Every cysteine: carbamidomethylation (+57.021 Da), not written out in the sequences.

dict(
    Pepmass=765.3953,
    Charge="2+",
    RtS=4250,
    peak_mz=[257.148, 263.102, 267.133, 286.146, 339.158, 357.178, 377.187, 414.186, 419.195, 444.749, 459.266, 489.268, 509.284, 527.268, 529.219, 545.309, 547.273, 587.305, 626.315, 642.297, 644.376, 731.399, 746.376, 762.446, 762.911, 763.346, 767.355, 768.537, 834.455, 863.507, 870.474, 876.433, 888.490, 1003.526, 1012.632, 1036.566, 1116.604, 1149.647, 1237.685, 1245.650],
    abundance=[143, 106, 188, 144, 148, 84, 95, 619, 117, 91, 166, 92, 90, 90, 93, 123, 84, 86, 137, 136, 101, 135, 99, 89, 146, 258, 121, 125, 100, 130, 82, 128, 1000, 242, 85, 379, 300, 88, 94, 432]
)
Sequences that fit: {"[Acetyl]-LEELDPFVEQIR": 0.85, "another sequence or form": 0.15}
Mods: acetylation on the N-terminus
Theoretical neutral mass: 1528.7773 Da
Error: -0.8 ppm
Explained intensity: 52%
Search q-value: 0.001
Neutral mass: 1528.776 Da
Ion assignments:
a2: 257.148
b2-H2O: 267.133
internal VEQ: 357.178
b3: 414.186
y7²⁺: 444.749
b4: 527.268
y4: 545.309
b5: 642.297
y5: 644.376
y7-H2O: 870.474
y7: 888.490
y8: 1003.526
y9: 1116.604
y10: 1245.650

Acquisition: The biological source of the sample is Arabidopsis thaliana. Sample conditions: extract: IgG bead affinity purification, in-gel tryptic digest. Proteolysis was carried out with trypsin. The mass spectrometer used for acquisition was maXis.